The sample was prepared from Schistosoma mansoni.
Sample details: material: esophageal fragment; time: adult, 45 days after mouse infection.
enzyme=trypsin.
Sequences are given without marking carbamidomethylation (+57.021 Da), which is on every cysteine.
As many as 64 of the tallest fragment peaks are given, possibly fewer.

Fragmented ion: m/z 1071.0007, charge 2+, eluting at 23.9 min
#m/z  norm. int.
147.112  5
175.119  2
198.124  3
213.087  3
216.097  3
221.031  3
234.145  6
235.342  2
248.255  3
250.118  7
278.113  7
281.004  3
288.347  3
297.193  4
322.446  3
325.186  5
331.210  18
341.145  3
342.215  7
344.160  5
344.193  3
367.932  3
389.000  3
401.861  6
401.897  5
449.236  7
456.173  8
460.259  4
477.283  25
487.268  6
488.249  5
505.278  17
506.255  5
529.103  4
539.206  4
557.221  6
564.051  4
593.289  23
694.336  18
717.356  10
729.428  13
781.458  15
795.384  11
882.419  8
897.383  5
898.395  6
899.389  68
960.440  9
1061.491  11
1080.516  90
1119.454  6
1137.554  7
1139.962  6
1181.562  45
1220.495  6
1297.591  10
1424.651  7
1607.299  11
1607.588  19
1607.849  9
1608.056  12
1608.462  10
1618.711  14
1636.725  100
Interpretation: KVNYPDQDTPTSTTSGSQSK
Confidence: firm, 99%
Modified residues: none
Monoisotopic mass: 2139.9920 Da
Error: -2.4 ppm
Matched intensity: 62%
Backbone bonds with an ion: 13 of 19
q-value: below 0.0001
Source protein: dolichyl-diphosphooligosaccharide--protein glycotransferase (G4LZ93)
Protein's organism: Schistosoma mansoni
Order not fixed by the main ion series: K1-N3, P5-D6, Q7-D8, P10-T11, S17-Q18
Peak labels:
y1	147.112
internal PD	213.087
internal SQ	216.097
y2	234.145
internal NY-CO	250.118
internal NY	278.113
b3-NH3	325.186
internal PDQ	341.145
b3	342.215
y3-H2O	344.193
y4	449.236
internal PDQD	456.173
a4	477.283
b4-H2O	487.268
b4-NH3	488.249
b4	505.278
y5	506.255
internal PDQDT	557.221
y6	593.289
y7	694.336
b6	717.356
y8	795.384
y9	882.419
b8	960.440
b9	1061.491
y11	1080.516
y12	1181.562
y14	1424.651
b15-NH3	1618.711
y16	1636.725